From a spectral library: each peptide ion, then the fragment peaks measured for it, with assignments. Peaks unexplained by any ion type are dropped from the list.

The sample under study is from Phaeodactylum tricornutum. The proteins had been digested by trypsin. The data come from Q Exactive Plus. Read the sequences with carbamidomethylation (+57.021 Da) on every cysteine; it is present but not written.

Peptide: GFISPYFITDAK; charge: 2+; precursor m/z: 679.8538
120.081 94 immonium F
129.102 40 y1-H2O
130.086 11 y1-NH3
136.075 47 immonium Y
147.113 19 y1
157.097 9 internal SP-CO
177.102 100 a2
185.092 10 internal SP
187.144 8 internal IT-CO
197.128 7 internal IT-H2O
200.139 21 y2-H2O
201.123 43 y2-NH3
205.097 56 b2
215.139 12 internal IT
218.150 35 y2
233.128 19 internal PY-CO
233.164 14 internal FI-CO
261.123 26 internal PY
261.158 9 internal FI
311.139 6 internal YF
318.181 21 b3
333.175 9 y3
348.155 10 internal SPY
405.214 8 b4
408.191 31 internal PYF
434.224 33 y4
477.748 16 y8^2+
495.220 12 internal SPYF
521.271 11 y9^2+
547.306 19 y5
694.375 28 y6
737.349 10 internal PYFITD
857.436 19 y7
954.491 48 y8
1041.524 34 y9
1154.599 6 y10
Confidence: high

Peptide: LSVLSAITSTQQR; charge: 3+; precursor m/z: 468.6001
101.071 7 immonium Q
158.092 13 y1-NH3
159.075 7 internal SA
159.112 21 internal SV-CO
161.091 11 internal TS-CO
173.128 29 a2
175.118 50 y1
183.112 17 b2-H2O
185.164 27 internal VL-CO
187.107 24 internal SV
189.086 13 internal TS
197.127 7 internal IT-H2O
201.122 46 b2
213.159 10 internal VL
215.138 9 internal IT
254.148 24 internal LSA-H2O
257.638 6 y4-H2O^2+
272.159 21 internal LSA
282.180 31 b3-H2O
286.148 12 y2-NH3
300.190 19 b3
303.175 20 y2
414.208 7 y3-NH3
431.233 29 y3
532.281 47 y4
553.331 14 b6-H2O
619.313 100 y5
702.343 8 y6-H2O
703.336 9 y6-NH3
720.360 86 y6
991.506 9 y9
Confidence: high